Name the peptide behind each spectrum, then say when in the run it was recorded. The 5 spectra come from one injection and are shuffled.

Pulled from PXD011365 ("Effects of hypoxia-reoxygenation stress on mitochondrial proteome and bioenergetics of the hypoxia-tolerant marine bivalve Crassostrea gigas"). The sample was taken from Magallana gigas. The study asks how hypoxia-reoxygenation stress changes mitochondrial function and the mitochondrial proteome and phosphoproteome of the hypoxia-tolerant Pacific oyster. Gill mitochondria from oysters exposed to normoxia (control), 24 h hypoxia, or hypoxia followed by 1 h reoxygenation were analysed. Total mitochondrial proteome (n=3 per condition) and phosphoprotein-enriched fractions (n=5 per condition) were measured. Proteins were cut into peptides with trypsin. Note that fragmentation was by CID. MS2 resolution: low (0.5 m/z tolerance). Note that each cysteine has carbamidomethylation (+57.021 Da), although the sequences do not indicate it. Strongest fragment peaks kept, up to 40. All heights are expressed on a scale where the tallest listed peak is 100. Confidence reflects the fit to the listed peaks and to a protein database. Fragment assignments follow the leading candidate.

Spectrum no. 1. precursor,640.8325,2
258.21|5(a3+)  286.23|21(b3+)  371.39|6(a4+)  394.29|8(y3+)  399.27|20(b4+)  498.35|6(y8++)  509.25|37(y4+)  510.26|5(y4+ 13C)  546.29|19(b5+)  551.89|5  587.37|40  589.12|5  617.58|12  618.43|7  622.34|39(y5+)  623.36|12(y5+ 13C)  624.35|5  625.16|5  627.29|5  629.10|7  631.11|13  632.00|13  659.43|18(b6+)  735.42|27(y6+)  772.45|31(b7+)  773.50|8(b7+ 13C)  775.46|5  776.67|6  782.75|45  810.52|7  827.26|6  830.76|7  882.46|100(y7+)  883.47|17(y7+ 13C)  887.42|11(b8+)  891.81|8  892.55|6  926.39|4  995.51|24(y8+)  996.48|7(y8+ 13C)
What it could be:
  DGLIFLIDCSK, near certain, 99%
Elution time: 138.4 minutes

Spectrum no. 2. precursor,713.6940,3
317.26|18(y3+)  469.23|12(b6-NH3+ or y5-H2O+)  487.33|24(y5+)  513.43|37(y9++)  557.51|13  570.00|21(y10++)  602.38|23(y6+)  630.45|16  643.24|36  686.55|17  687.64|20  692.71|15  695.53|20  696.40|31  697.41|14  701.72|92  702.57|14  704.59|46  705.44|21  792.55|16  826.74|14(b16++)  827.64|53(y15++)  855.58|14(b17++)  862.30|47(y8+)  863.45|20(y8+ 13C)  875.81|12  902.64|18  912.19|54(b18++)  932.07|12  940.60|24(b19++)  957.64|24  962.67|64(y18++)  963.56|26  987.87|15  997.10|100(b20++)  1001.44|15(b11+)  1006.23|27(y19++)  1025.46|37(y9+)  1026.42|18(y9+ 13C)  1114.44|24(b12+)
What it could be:
  GASGNVATEDVLYM[Oxidation]LDGLGIK, near certain, 99%
Elution time: 135.1 minutes

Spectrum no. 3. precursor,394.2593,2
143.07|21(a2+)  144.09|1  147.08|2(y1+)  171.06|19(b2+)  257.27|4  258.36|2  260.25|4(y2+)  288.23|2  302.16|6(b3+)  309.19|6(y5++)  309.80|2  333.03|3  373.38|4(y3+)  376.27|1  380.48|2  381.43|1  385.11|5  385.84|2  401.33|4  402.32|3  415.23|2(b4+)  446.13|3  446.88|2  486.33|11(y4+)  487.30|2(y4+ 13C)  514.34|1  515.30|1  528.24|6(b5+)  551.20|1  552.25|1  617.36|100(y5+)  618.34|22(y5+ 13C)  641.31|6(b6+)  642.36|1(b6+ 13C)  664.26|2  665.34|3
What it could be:
  GIMILLK, near certain, 99%
Elution time: 88.5 minutes

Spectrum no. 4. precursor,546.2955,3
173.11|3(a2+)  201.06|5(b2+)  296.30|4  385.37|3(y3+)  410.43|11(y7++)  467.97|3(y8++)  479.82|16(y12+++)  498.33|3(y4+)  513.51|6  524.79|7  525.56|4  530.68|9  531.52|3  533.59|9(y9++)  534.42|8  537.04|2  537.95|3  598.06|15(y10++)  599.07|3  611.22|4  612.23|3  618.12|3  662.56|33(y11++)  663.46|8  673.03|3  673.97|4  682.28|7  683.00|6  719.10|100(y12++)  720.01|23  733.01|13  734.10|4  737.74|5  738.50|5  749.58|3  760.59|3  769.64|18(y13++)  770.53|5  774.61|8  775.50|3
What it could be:
  VTLEEMDAHLLPLR, near certain, 99%
Elution time: 114.5 minutes

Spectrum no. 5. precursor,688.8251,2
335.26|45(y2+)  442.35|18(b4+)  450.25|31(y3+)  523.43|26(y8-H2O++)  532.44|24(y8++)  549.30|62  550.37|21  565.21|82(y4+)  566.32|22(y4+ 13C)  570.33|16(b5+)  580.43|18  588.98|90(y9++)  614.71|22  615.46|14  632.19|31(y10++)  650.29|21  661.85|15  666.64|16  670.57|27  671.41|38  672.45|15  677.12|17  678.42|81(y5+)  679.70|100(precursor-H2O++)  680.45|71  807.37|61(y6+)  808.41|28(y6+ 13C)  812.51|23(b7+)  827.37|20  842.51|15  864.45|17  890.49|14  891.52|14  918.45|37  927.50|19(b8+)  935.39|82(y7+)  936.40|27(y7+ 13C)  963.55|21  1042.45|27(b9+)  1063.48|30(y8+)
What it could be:
  ISLQQELDDCR, near certain, 99%
Elution time: 78.5 minutes